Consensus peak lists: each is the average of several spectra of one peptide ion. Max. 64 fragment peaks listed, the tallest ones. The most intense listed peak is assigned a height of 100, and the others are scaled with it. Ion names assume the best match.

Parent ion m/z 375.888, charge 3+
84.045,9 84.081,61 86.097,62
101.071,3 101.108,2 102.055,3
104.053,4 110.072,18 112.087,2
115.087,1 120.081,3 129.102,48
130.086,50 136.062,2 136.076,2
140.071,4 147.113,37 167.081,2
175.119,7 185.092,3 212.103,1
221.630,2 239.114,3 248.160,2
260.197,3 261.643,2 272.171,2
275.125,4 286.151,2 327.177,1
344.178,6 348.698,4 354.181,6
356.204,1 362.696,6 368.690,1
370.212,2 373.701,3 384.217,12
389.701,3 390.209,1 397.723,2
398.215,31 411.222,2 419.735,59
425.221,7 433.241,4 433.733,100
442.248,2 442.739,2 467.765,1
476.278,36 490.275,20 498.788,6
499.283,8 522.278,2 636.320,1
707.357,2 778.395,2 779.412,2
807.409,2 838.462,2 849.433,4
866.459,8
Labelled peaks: 433.733 b8(2+), 86.097 imm. L/I, 84.081 imm. K-NH3, 130.086 y1-NH3, 129.102 y1-H2O, 147.113 y1, 398.215 b7(2+), 490.275 b9(2+), 84.045 imm. E-H2O, 866.459 b8, 425.221 b3-NH3, 354.181 b6-NH3(2+), 362.696 b6(2+), 849.433 b8-NH3, 102.055 imm. E, 389.701 b7-NH3(2+), 260.197 y2, 522.278 b4-NH3, 442.248 b3, 261.643 b4-NH3(2+), 707.357 b6-NH3, 112.087 imm. R-NH3, 221.630 b3(2+), 286.151 b2, 101.108 imm. K, 370.212 p-NH3(3+), 838.462 a8, 778.395 b7-NH3, 212.103 int. PN, 390.209 b7-NH3(2+) 13C, 636.320 b5-NH3, 327.177 b5(2+)
Proposed peptide: RERPNAAAIK [99%]
Chemical formula: C47H84N18O14; Matched intensity: 70%; Protein's organism: Escherichia coli; Stretches of unproven order: R1-E2, P4-N5

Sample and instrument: Taxon: Escherichia coli. Acquired with HCD fragmentation.